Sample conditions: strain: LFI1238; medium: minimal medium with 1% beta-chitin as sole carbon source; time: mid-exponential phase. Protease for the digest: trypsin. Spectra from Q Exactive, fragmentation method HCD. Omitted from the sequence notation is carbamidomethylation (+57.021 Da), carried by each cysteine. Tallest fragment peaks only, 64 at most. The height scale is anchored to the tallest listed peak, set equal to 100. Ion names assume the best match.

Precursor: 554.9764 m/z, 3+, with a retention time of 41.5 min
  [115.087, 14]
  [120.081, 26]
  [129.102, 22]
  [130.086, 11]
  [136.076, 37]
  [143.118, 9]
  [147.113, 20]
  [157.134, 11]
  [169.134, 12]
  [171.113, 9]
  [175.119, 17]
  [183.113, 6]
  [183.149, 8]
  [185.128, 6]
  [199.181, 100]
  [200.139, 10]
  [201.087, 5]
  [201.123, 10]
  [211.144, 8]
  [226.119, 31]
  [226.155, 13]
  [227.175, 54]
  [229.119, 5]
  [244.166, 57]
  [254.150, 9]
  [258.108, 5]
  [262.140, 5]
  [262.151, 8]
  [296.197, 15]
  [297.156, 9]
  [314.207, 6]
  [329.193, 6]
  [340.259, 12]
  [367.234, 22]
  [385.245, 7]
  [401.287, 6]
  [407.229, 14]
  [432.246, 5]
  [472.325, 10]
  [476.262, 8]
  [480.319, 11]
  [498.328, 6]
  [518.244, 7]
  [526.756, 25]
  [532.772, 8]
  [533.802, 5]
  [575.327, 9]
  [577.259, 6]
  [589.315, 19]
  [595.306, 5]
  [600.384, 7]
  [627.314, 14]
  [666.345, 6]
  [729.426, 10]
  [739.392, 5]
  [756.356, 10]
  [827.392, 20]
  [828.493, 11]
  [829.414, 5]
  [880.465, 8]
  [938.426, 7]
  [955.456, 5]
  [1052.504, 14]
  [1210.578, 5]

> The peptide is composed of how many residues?
Peptide length = 15 residues.

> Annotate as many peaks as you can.
y1	147.11
y2	244.17
y3	407.23
y5	627.31
y6	756.36
y7	827.39
y8	955.46
y9	1052.50
y9++	526.76
y11	1210.58
b2	227.18
b3	340.26
y1-H2O	129.10
y1-NH3	130.09
y2-H2O	226.16
y8-NH3	938.43
y9-NH3++	518.24
a2	199.18
internal LS-H2O	183.11
internal AE	201.09
internal LS	201.12
internal PQ	226.12
internal AEG	258.11
internal LLS-H2O	296.20
internal APQ	297.16
internal LLS	314.21
internal LLSA	385.25
Imm-Y	136.08

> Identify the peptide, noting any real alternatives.
  LILLSAPQAEGYYPK (99%)

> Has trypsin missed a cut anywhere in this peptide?
Missed sites: 0.

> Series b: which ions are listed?
b2 and b3.

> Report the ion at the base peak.
Peak at m/z 199.181, assigned a2: the first 2 residues (LI), charge 1+, minus CO.

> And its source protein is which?
Acetyltransferase (VSAL_I1419, B6EKT1), residues 104 to 118.